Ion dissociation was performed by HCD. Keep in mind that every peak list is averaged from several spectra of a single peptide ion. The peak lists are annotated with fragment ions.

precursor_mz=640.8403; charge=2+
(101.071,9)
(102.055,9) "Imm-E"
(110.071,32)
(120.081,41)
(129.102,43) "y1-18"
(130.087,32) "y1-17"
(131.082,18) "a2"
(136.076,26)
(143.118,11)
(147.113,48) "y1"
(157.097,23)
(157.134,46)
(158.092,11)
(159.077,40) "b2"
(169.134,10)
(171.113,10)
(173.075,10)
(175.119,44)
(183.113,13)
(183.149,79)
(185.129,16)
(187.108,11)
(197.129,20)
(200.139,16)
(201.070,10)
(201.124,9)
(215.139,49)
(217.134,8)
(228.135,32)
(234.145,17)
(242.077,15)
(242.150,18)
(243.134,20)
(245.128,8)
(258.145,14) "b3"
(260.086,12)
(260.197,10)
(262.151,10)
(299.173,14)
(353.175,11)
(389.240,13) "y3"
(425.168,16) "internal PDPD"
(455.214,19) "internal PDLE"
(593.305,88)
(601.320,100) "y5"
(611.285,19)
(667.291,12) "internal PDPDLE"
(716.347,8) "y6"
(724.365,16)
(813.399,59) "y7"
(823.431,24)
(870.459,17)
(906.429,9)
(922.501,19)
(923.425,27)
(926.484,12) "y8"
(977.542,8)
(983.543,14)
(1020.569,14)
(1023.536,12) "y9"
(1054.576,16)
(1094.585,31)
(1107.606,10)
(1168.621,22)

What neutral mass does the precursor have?
Subtract 1.00728 from the m/z and multiply the result by 2: 1279.666 Da.

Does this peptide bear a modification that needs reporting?
No modification to report.

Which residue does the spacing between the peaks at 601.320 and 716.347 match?
The step is 115.027; aspartate (D) has residue mass 115.027 and matches it.

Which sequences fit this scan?
SAVPIPDPDLEK (99%)